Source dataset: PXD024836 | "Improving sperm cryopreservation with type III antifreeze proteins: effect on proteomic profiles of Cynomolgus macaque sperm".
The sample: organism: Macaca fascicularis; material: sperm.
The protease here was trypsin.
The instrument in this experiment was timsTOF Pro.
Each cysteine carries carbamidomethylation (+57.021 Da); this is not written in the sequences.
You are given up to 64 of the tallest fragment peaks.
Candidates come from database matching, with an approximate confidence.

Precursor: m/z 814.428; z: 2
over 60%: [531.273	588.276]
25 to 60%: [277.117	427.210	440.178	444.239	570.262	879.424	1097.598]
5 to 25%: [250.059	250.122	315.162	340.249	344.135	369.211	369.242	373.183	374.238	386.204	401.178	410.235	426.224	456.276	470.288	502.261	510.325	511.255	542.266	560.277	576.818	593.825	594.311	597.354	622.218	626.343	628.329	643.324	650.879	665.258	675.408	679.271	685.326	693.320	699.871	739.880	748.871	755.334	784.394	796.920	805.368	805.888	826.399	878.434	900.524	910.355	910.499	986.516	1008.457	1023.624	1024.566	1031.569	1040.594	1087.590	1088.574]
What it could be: {"VLCSQPVSILSPNTL": "80%"}
Measured neutral mass: 1626.841 Da
Labelled peaks:
373.18	b3
426.22	y4-H2O
427.21	y4-NH3
444.24	y4
510.33	PVSIL internal
531.27	y5
560.28	a5
570.26	b5-H2O
588.28	b5
597.35	PVSILS internal
626.34	y6-H2O
685.33	b6
784.39	b7
1040.59	y10
1097.60	b10